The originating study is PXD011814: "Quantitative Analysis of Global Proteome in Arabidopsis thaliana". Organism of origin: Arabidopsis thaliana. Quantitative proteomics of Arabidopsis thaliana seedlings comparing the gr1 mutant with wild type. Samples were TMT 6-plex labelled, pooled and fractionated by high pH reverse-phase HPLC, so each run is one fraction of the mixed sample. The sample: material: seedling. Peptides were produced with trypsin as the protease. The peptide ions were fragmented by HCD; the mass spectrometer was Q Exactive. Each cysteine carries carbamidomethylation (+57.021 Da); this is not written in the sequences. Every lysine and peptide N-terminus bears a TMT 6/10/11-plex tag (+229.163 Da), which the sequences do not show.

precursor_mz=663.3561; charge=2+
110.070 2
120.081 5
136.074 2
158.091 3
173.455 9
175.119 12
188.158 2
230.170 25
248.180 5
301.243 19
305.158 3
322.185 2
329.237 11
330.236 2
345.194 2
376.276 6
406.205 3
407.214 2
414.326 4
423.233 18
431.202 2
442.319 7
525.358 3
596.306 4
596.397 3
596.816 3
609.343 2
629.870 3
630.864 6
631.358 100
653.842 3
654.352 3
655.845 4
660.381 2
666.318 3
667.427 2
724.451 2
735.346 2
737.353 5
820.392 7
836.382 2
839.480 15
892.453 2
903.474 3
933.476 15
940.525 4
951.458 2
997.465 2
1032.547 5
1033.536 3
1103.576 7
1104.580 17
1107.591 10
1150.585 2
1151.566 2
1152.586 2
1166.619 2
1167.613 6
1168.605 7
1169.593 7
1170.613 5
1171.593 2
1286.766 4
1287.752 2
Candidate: VLM(+15.99)AAGDTFR (prob. 99%)
Modified residues: oxidation on M3
Theoretical neutral mass: 1324.7012 Da
Error: -2.7 ppm
Intensity explained: 66%
Backbone bonds with an ion: 7 of 9
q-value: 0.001
Precursor neutral mass: 1324.698 Da
Peak labels:
- 631.358: p-CH4SO^2
- 230.170: whole tag
- 301.243: a1
- 423.233: y3
- 933.476: y9-CH4SO
- 839.480: b7-CH4SO
- 175.119: y1
- 329.237: b1
- 820.392: y8-CH4SO
- 442.319: b2
- 737.353: y7
- 120.081: imm(F)
- 414.326: a2
- 940.525: b8-CH4SO
- 525.358: b3-CH4SO
- 903.474: b7
- 666.318: y6
- 158.091: y1-NH3
- 654.352: p-H2O^2
- 406.205: y3-NH3
- 305.158: y2-NH3
- 596.397: b4-CH4SO
- 667.427: b5-CH4SO
- 322.185: y2
- 997.465: y9
- 724.451: b6-CH4SO
- 660.381: b4